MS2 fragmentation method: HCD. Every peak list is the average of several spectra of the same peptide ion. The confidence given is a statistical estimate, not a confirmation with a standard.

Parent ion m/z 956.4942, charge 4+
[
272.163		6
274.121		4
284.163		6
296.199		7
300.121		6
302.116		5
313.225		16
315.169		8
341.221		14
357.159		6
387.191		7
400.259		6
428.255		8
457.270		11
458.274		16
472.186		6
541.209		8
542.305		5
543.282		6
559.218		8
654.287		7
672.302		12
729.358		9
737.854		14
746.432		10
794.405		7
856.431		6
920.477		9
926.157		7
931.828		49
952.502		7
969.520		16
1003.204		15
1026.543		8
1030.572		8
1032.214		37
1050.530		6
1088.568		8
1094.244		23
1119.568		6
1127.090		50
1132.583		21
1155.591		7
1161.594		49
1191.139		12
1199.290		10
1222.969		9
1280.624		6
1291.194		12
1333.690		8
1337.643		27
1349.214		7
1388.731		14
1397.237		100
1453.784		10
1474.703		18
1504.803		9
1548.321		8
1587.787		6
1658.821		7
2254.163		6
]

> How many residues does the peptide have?
Peptide length = 35 residues.

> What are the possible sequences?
{"GVALSDWSTLPDSLKPALEAIALHGTEENFERVEK": "99%"}

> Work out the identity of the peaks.
272.163 ALS internal, 274.121 WS internal, 300.121 PDS internal, 302.116 DW internal, 313.225 a(4), 341.221 b(4), 387.191 ALSD internal, 400.259 a(5), 428.255 b(5), 543.282 b(6), 729.358 b(7), 737.854 y(12)++, 794.405 y(13)++, 931.828 y(25)+++, 969.520 y(26)+++, 1003.204 y(27)+++, 1026.543 b(20)++, 1032.214 y(28)+++, 1050.530 y(8), 1094.244 y(29)+++, 1127.090 y(20)++, 1132.583 y(30)+++, 1161.594 y(31)+++, 1191.139 y(21)++, 1199.290 y(32)+++, 1222.969 y(33)+++, 1280.624 y(10), 1291.194 y(23)++, 1337.643 y(11), 1388.731 y(25)-NH3++, 1397.237 y(25)++, 1453.784 y(26)++, 1474.703 y(12), 1587.787 y(13), 1658.821 y(14)

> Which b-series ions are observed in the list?
b4, b5, b6, b7 and b20.

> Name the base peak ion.
The ion y(25)++ accounts for m/z 1397.237: the last 25 residues (PDSLKPALEAIALHGTEENFERVEK), charge 2+.

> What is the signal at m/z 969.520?
m/z 969.520 = y(26)+++; the last 26 residues (LPDSLKPALEAIALHGTEENFERVEK), charge 3+.

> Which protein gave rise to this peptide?
Uncharacterized protein YecA (yecA, P0AD05), residues 124 to 158.